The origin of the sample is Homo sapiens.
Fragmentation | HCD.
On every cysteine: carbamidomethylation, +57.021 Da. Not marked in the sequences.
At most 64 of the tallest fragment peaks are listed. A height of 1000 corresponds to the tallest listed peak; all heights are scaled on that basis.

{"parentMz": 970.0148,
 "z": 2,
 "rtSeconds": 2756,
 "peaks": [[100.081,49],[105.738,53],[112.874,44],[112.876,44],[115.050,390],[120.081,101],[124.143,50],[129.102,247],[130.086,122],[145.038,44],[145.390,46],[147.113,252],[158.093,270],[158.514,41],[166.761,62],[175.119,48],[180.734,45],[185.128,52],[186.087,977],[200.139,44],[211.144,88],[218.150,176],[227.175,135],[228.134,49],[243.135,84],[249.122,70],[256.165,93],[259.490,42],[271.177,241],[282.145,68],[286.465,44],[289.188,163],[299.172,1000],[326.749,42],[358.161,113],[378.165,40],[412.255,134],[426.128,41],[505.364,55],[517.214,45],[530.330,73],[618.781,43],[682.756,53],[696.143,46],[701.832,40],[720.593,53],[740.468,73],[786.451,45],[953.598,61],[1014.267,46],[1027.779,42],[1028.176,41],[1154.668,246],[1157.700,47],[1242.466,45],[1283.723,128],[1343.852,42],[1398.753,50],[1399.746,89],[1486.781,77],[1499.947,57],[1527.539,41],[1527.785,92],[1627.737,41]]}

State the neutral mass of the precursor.
1938.015 Da, from (m/z − 1.00728) × 2.

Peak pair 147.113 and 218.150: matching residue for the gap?
Gap 71.037: alanine (A), residue mass 71.037.

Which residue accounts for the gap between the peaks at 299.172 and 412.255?
The observed gap, 113.083, agrees with the residue mass of leucine or isoleucine (L/I), 113.084.

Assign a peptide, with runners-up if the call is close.
[Carbamyl]-AALLEDEGGSGRPLLQAAK
Certainty: 99%

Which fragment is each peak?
[(299.172, "b3+"), (186.087, "b2+"), (115.050, "b1+"), (158.093, "a2+"), (147.113, "y1+"), (129.102, "y1-H2O+"), (1154.668, "y12+"), (271.177, "a3+"), (218.150, "y2+"), (289.188, "y3+"), (227.175, "int. LL"), (412.255, "b4+"), (130.086, "y1-NH3+"), (358.161, "int. LED"), (1527.785, "y15+"), (211.144, "int. PL"), (243.135, "int. LE"), (530.330, "y5+"), (740.468, "y7+"), (953.598, "y9+"), (185.128, "int. AL"), (200.139, "y2-H2O+")]

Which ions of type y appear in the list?
y1, y2, y3, y5, y7, y9, y12 and y15.